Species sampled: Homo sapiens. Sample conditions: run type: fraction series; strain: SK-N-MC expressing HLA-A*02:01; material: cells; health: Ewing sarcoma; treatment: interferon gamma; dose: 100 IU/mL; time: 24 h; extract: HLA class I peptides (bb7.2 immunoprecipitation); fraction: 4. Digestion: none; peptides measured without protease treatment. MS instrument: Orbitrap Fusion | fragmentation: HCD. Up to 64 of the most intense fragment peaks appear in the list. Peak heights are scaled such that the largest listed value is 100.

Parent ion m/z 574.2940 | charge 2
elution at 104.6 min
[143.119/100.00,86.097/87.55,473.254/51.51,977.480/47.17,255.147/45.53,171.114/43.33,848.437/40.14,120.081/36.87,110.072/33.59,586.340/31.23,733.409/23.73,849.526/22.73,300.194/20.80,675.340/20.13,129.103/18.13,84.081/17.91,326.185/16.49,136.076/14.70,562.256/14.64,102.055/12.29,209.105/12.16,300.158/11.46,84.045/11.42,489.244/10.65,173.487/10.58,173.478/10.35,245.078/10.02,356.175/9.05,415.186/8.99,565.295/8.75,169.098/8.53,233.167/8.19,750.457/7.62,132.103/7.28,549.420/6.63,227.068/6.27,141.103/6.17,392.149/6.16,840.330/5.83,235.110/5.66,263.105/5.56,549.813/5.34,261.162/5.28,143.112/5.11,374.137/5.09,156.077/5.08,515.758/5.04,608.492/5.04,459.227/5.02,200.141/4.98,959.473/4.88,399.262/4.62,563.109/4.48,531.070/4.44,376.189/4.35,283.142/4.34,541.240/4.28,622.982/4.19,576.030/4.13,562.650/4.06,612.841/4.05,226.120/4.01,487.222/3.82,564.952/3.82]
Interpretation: GLEDFIFAHV
Reliability: 99%
Modifications: none; Intensity explained: 76%; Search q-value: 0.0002; Order taken from the database: G1-L2
Fragment matches: y2 255.147 | y3 326.185 | y4 473.254 | y5 586.340 | y6 733.409 | y7 848.437 | y8 977.480 | y8(2+) 489.244 | b2 171.114 | b3 300.158 | b4 415.186 | b5 562.256 | b6 675.340 | b9(2+) 515.758 | y8-18 959.473 | a2 143.119 | precursor-18(2+) 565.295 | int. AH 209.105 | int. ED-18 227.068 | int. FI-28 233.167 | int. DF-28 235.110 | int. ED 245.078 | int. FI 261.162 | int. DF 263.105 | int. FAH 356.175 | int. EDF-18 374.137 | int. DFI 376.189 | int. EDF 392.149 | imm(E-18) 84.045 | imm(L/I) 86.097 | imm(E) 102.055 | imm(H) 110.072 | imm(F) 120.081
Probably mixed in: QLLPQGIVPAL/2 at m/z 574.86, with y1 132.103 | y3 300.194 | y4 399.262 | b7 750.457 | b8 849.526